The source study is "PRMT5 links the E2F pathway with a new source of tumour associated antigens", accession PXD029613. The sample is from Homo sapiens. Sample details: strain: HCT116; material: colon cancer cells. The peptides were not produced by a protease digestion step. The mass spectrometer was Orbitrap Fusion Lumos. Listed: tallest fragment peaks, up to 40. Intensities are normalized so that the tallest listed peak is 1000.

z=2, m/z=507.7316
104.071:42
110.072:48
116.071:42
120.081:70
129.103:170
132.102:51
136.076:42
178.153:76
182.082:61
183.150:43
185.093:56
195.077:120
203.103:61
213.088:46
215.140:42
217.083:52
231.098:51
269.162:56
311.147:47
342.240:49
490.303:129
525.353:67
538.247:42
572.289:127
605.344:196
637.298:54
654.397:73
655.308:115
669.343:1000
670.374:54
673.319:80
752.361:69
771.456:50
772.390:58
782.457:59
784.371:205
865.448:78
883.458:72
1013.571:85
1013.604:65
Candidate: ETDPGM(+15.99)VHL
Confidence: near certain
Modified residues: oxidation on M6; Precursor error: -0.1 ppm; Matched intensity: 50%; Cleavages seen: 5 of 8; From protein: CCR4-NOT transcription complex subunit 2 (CNOT2, Q9NZN8); Residues: 368-376; Species: Homo sapiens; Observed mass: 1013.449 Da; Residues the ladder does not order: E1-T2, G5-V7
Peak labels: 669.343 y6, 784.371 y7, 605.344 y6-CH4SO, 572.289 y5, 203.103 a2, 269.162 y2, 217.083 internal TD, 132.102 y1, 231.098 b2, 110.072 imm. H, 213.088 b2-H2O, 538.247 internal PGM(+15.99)VH